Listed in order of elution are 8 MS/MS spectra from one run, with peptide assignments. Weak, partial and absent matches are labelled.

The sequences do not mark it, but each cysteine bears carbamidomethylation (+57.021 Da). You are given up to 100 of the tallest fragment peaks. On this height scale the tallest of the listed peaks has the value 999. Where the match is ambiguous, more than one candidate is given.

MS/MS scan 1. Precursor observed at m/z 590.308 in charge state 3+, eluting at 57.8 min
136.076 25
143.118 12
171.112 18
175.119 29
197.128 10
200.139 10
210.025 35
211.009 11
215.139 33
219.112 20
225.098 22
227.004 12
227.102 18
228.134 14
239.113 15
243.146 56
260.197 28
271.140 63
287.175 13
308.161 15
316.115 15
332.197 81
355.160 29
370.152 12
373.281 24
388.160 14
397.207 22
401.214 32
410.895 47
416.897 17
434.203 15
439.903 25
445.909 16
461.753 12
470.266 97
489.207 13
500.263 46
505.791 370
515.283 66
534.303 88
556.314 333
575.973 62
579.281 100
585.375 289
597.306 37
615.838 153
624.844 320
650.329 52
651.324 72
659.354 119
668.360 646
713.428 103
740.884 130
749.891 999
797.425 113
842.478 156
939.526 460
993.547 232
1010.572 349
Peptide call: [+43.0058]-GGIYSHTPVSLGRPER
ID confidence: unlikely, 35%
Other possibilities: none of these - likely, 65%
Annotation: 136.076 -> imm Y | 143.118 -> GI-CO internal | 171.112 -> GI internal | 175.119 -> y1 | 197.128 -> PV internal | 225.098 -> SH internal | 227.102 -> PE internal | 239.113 -> HT internal | 243.146 -> a3 | 271.140 -> b3 | 370.152 -> YSH-H2O internal | 388.160 -> YSH internal | 401.214 -> y3 | 434.203 -> b4 | 489.207 -> YSHT internal | 500.263 -> y13³⁺ | 505.791 -> y9²⁺ | 556.314 -> y10²⁺ | 597.306 -> y5-NH3 | 615.838 -> y11-H2O²⁺ | 624.844 -> y11²⁺ | 659.354 -> y12-H2O²⁺ | 668.360 -> y12²⁺ | 740.884 -> y13-H2O²⁺ | 749.891 -> y13²⁺ | 797.425 -> y7-NH3 | 993.547 -> y9-NH3 | 1010.572 -> y9

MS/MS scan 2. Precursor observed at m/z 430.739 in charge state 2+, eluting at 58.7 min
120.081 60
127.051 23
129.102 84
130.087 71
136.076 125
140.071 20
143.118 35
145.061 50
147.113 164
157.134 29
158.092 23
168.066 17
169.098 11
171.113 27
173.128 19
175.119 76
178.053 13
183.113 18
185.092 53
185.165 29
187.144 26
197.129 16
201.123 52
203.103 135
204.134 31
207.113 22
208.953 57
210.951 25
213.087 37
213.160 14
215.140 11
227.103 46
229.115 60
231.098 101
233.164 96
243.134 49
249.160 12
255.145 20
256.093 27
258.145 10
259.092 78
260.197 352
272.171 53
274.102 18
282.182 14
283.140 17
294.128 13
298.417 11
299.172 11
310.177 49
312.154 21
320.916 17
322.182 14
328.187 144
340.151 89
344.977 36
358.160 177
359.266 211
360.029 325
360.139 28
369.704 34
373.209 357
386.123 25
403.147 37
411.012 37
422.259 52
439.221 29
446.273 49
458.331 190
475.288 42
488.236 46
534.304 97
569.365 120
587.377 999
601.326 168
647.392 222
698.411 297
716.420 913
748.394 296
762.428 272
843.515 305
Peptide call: [+43.0058]-TEEVVLK
ID confidence: likely, 80%
Other possibilities: none of these - unlikely, 20%
Annotation: 129.102 -> y1-H2O | 130.087 -> y1-NH3 | 145.061 -> b1 | 147.113 -> y1 | 185.165 -> VL-CO internal | 213.160 -> VL internal | 231.098 -> EE-CO internal | 256.093 -> b2-H2O | 259.092 -> EE internal | 260.197 -> y2 | 274.102 -> b2 | 310.177 -> EVV-H2O internal | 328.187 -> EVV internal | 340.151 -> EEV-H2O internal | 358.160 -> EEV internal | 359.266 -> y3 | 403.147 -> b3 | 458.331 -> y4 | 569.365 -> y5-H2O | 587.377 -> y5 | 698.411 -> y6-H2O | 716.420 -> y6

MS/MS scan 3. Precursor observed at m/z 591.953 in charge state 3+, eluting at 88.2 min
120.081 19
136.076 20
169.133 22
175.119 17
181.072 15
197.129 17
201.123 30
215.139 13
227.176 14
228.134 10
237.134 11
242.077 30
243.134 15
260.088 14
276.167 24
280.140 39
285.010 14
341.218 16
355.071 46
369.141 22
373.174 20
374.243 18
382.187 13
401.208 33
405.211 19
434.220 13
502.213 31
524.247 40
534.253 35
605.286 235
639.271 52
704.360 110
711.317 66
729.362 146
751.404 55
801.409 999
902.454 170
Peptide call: [+43.0058]-SELEEQLTPVAEETR
ID confidence: probable, 85%
Other possibilities: none of these - unlikely, 15%
Share of listed intensity explained: 73%
Annotation: 169.133 -> PV-CO internal | 175.119 -> y1 | 197.129 -> PV internal | 215.139 -> LT internal | 242.077 -> b2-H2O | 243.134 -> EL internal | 260.088 -> b2 | 276.167 -> y2 | 373.174 -> b3 | 401.208 -> y7²⁺ | 405.211 -> y3 | 502.213 -> b4 | 534.253 -> y4 | 605.286 -> y5 | 704.360 -> y6 | 801.409 -> y7 | 902.454 -> y8

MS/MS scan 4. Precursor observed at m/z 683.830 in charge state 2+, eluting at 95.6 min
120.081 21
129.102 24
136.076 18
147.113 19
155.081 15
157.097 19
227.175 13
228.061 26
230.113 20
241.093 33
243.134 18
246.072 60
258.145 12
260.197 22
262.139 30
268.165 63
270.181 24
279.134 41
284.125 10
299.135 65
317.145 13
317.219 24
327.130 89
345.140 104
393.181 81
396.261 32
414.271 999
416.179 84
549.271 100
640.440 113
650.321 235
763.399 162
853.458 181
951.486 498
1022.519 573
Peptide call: [+43.0058]-DSVASTITGVMDK
ID confidence: likely, 80%
Other possibilities: none of these - unlikely, 20%
Annotation: 129.102 -> y1-H2O | 147.113 -> y1 | 157.097 -> GV internal | 228.061 -> b2-H2O | 246.072 -> b2 | 258.145 -> SVA internal | 262.139 -> y2 | 317.145 -> a3 | 327.130 -> b3-H2O | 345.140 -> b3 | 393.181 -> y3 | 416.179 -> b4 | 549.271 -> y5 | 650.321 -> y6 | 763.399 -> y7 | 951.486 -> y9 | 1022.519 -> y10

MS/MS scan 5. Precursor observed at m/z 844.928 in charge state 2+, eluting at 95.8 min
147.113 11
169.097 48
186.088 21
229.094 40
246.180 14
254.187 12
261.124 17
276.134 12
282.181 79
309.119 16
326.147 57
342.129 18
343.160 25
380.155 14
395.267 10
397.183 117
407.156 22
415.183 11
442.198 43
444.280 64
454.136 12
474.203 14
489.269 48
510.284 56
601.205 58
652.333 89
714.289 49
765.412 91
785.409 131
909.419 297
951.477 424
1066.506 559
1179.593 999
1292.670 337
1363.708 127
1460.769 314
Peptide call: [+43.0058]-GQPAIIDGELYNEVK
ID confidence: likely, 80%
Other possibilities: none of these - unlikely, 20%
Annotation: 147.113 -> y1 | 169.097 -> PA internal | 229.094 -> b2 | 246.180 -> y2 | 282.181 -> PAI internal | 309.119 -> b3-NH3 | 326.147 -> b3 | 343.160 -> NEV internal | 380.155 -> b4-NH3 | 395.267 -> PAII internal | 397.183 -> b4 | 407.156 -> YNE internal | 415.183 -> IDGE internal | 489.269 -> y4 | 652.333 -> y5 | 765.412 -> y6 | 951.477 -> y8 | 1066.506 -> y9 | 1179.593 -> y10 | 1292.670 -> y11 | 1363.708 -> y12 | 1460.769 -> y13

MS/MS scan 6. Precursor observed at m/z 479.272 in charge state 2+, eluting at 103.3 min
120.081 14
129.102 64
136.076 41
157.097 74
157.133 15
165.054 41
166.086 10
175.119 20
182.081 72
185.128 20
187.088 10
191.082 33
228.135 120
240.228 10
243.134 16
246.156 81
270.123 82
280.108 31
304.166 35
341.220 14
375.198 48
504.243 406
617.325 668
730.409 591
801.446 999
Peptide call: [+43.0058]-IALLEEAR
ID confidence: probable, 90%
Share of listed intensity explained: 89%
Annotation: 129.102 -> a1 | 157.097 -> b1 | 157.133 -> AL-CO internal | 175.119 -> y1 | 185.128 -> AL internal | 228.135 -> b2 | 243.134 -> LE internal | 246.156 -> y2 | 341.220 -> b3 | 375.198 -> y3 | 504.243 -> y4 | 617.325 -> y5 | 730.409 -> y6 | 801.446 -> y7

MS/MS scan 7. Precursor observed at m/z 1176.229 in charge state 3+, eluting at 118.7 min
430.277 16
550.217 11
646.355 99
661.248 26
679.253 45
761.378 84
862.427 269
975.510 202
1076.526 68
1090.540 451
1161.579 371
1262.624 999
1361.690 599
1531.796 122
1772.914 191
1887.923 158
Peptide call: GFEESEPVSGSFTTALDGPSGLVTAN[+0.9840]ITDSEALAR
ID confidence: probable, 90%
Share of listed intensity explained: 98%
Annotation: 430.277 -> y4 | 550.217 -> b5 | 646.355 -> y6 | 661.248 -> b6-H2O | 679.253 -> b6 | 761.378 -> y7 | 862.427 -> y8 | 975.510 -> y9 | 1090.540 -> y10 | 1161.579 -> y11 | 1262.624 -> y12 | 1361.690 -> y13 | 1531.796 -> y15 | 1772.914 -> y18 | 1887.923 -> y19

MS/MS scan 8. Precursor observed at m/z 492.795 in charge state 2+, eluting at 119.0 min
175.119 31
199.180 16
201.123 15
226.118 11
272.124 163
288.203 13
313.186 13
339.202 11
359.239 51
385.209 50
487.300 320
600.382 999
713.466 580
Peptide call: [+43.0058]-DLLLQALR
ID confidence: probable, 85%
Other possibilities: none of these - unlikely, 15%
Share of listed intensity explained: 98%
Annotation: 175.119 -> y1 | 272.124 -> b2 | 288.203 -> y2 | 313.186 -> LQA internal | 359.239 -> y3 | 385.209 -> b3 | 487.300 -> y4 | 600.382 -> y5 | 713.466 -> y6

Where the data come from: Sample species: Homo sapiens. Sample details: clinical group: ovarian cancer metastasis; extract: ECM enrichment, urea solubilization, trypsin digest. Proteins were proteolysed with trypsin. Data were collected on Q Exactive.